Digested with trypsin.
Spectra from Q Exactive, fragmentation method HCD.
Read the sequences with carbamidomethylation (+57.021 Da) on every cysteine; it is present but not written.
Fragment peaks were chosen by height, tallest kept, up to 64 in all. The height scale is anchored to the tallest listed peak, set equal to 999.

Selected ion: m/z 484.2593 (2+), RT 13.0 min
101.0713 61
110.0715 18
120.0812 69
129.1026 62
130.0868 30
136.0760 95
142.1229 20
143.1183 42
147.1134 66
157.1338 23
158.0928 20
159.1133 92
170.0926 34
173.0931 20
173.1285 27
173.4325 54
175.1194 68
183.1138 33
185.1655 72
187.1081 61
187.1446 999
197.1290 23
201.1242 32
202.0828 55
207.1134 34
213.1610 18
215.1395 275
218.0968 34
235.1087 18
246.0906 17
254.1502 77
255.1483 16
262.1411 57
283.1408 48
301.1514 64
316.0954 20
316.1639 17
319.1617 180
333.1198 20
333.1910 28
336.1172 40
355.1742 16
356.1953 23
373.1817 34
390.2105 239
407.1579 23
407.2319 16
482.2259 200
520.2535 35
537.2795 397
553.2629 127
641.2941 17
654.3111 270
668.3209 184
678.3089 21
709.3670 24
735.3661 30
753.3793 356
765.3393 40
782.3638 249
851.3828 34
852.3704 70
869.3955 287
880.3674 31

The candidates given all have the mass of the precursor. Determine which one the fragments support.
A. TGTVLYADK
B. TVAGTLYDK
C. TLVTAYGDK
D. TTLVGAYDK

Answer: C

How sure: confident
Explained peaks:
129.1026 y1-H2O
130.0868 y1-NH3
136.0760 imm. Y
147.1134 y1
173.0931 int(TA)
173.1285 int(VT-CO)
183.1138 int(VT-H2O)
185.1655 int(LV-CO)
187.1446 a2
197.1290 b2-H2O
201.1242 int(VT)
207.1134 int(AY-CO)
213.1610 int(LV)
215.1395 b2
235.1087 int(AY)
262.1411 y2
301.1514 y3-H2O
319.1617 y3
336.1172 int(YGD)
407.1579 int(AYGD)
482.2259 y4
553.2629 y5
654.3111 y6
735.3661 y7-H2O
753.3793 y7